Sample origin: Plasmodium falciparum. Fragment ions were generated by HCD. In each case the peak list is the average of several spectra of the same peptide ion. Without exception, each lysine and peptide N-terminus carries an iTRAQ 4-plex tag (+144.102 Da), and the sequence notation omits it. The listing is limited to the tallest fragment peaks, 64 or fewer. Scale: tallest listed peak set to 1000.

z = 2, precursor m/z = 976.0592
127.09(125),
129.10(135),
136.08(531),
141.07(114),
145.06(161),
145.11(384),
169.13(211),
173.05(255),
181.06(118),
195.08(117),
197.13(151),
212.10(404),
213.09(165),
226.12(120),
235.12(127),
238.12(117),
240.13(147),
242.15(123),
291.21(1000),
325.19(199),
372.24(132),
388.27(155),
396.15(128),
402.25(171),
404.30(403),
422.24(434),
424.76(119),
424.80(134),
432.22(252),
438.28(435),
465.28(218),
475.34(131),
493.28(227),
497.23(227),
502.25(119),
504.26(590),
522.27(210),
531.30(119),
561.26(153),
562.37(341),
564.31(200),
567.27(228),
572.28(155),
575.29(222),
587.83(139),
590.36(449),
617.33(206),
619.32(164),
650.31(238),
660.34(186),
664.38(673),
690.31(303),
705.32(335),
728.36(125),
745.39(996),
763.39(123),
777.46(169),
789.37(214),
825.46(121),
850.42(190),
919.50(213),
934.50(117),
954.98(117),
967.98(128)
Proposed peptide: ATDEEVIKLPEFK
Confidence: confident, 99%
Not ruled out: none in contention
Mods: only the fixed ones
Theoretical neutral mass: 1950.1039 Da
Bonds covered: 8 of 12
Order not fixed by the main ion series: A1-D3, I7-K8, P10-E11
Ion assignments: 145.11 = tag ion; 291.21 = y1; 432.22 = b3; 438.28 = y2; 561.26 = b4; 587.83 = b8^2; 664.38 = y4; 690.31 = b5; 777.46 = y5; 789.37 = b6